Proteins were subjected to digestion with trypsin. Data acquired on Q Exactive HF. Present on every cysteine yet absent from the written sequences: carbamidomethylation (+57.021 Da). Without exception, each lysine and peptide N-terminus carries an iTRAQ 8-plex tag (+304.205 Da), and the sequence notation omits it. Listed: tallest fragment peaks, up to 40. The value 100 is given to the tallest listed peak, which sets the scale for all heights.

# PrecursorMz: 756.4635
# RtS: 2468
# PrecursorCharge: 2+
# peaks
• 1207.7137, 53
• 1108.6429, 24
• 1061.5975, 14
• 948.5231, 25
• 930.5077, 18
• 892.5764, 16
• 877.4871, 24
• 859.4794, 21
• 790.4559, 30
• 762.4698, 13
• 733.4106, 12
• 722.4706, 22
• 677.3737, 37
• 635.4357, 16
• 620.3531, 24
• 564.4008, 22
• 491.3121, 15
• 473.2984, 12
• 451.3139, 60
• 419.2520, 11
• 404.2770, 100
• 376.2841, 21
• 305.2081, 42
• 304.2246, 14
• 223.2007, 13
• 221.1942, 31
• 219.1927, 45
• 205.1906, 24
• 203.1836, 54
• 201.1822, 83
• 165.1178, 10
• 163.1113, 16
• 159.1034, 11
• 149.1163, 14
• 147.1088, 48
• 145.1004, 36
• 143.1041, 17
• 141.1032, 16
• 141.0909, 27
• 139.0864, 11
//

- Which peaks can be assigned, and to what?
  451.31: y1 | 564.40: y2 | 635.44: y3 | 722.47: y4 | 892.58: y6 | 1108.64: y8 | 404.28: b1 | 491.31: b2 | 620.35: b3 | 677.37: b4 | 790.46: b5 | 877.49: b6 | 948.52: b7 | 1061.60: b8 | 473.30: b2-H2O | 859.48: b6-H2O | 930.51: b7-H2O | 376.28: a1 | 305.21: tag ion

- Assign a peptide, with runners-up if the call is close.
  1. VSEGLSALK - 99%

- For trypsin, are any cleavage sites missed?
  Missed cleavages: none.

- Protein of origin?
  Niban 1/2/3 domain-containing protein (A0A8C2SJG0), residues 300 to 308; number of other genes with the same peptide: 6.

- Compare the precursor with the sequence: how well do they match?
  m/z calculated: 756.4663. Resulting error: -3.7 ppm.